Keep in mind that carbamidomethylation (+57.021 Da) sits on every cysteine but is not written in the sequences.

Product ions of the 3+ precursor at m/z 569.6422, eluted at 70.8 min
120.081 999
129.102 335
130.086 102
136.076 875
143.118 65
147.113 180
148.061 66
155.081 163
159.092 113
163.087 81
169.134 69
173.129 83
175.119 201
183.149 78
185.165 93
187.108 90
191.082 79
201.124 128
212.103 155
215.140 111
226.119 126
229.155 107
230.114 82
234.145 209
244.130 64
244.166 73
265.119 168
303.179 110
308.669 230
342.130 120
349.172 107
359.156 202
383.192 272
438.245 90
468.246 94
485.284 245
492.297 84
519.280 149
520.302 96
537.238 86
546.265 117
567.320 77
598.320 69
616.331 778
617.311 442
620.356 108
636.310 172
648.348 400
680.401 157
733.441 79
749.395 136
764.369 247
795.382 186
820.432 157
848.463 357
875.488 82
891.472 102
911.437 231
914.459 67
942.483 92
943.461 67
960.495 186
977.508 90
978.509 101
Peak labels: 147.113 = y1 +K, 234.145 = y2 +S, 349.172 = y3 +D, 519.280 = y5 +GI, 616.331 = y6 +P, 308.669 = y6^2, 537.238 = b5, 636.310 = b6 +V, 749.395 = b7 +L, 820.432 = b8 +A, 891.472 = b9 +A, 978.509 = b10 +S, 129.102 = y1-H2O, 130.086 = y1-NH3, 598.320 = y6-H2O, 960.495 = b10-H2O, 212.103 = AAS-H2O internal, 230.114 = AAS internal, 383.192 = PGID internal
Best candidate: GNEVHVLAASLPGIDSK
Confidence in the match: secure, 99%
Alternative assignments: none
Modifications: none; Calculated mass: 1705.8999 Da; Precursor mass error: +2.9 ppm; Bond coverage: 11 of 16; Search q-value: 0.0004; Residues whose order the peaks leave open: G1-H5, G13-I14
Likely interfering peptide: RGLSAYM(+15.99)FFANEQR (3+), giving 175.119 = y1, 303.179 = y2, 485.284 = b5, 546.265 = y4, 648.348 = b6, 764.369 = y6, 795.382 = b7, 911.437 = y7

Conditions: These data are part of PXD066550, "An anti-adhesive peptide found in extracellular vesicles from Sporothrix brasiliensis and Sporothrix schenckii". Taxon: Sporothrix sp. Digestion of the proteins employed trypsin. Acquired on Orbitrap Exploris 480 with HCD.